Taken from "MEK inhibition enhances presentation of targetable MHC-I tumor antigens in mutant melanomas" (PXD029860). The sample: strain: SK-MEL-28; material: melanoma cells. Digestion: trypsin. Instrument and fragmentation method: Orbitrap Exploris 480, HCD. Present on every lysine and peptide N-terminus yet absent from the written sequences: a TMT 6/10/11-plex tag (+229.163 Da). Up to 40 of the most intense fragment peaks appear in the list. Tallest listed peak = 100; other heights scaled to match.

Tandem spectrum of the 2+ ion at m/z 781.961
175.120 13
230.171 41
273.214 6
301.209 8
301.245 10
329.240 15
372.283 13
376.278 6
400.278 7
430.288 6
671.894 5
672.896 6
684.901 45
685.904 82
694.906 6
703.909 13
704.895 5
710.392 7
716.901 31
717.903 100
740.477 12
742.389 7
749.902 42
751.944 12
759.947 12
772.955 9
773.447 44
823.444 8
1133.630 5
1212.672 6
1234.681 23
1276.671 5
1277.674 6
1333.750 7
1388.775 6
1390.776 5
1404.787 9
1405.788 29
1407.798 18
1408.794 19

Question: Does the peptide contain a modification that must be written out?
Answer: No, nothing to report.

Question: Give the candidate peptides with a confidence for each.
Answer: VTYTEHAKR (prob. 95%)

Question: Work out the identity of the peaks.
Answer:
175.12  y1
230.17  tag ion
301.25  a1
329.24  b1
430.29  b2
685.90  b8-H2O^2
694.91  b8^2
740.48  y4
772.96  p-H2O^2
773.45  p-NH3^2
823.44  b5
1133.63  y7
1234.68  y8

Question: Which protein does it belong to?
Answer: Histone H4 (H4C1, P62805), residues 71 to 79.

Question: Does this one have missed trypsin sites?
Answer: The missed-cleavage count is 1, with no cut after K8.

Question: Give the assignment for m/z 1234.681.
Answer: m/z: 1234.681 | Ion: y8 | Description: the last 8 residues (TYTEHAKR), charge 1+

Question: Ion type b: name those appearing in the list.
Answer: b1, b2, b5 and b8.